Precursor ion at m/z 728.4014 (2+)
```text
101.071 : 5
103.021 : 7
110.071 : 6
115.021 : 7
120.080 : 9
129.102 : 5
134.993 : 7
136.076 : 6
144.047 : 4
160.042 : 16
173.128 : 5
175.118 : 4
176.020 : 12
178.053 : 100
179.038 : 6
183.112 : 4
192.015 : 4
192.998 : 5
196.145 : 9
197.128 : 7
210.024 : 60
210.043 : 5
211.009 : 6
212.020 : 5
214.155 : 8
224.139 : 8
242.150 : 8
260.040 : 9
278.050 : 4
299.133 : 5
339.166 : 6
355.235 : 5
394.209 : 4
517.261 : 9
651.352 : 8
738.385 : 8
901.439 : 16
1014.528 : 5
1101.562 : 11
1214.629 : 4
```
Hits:
1) QLLSIYSPEHIR - firm
Calculated monoisotopic mass: 1454.7882 Da
Share of listed intensity explained: 24%
From protein: Unconventional myosin-VIIa (Myo7a, P97479)
Protein's organism: Mus musculus
Cleavage: one end was not made by the enzyme
Order not fixed by the main ion series: Q1-L2, P8-I11
Identified fragments: a1 = 101.071; imm. H = 110.071; imm. Y = 136.076; y1 = 175.118; a2 = 214.155; b2-H2O = 224.139; b2 = 242.150; b3 = 355.235; y5 = 651.352; y6 = 738.385; y7 = 901.439; y8 = 1014.528; y9 = 1101.562; y10 = 1214.629

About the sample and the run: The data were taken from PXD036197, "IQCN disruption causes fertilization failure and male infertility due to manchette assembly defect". Taxonomy: Mus musculus. Sample conditions: strain: C57BL/6J; material: testis; time: 8 weeks of age; extract: calmodulin immunoprecipitation eluate. Proteins were cut into peptides with trypsin. MS/MS acquired on Q Exactive HF. Where isotope peaks gave a fragment's charge, it was converted to its singly charged m/z.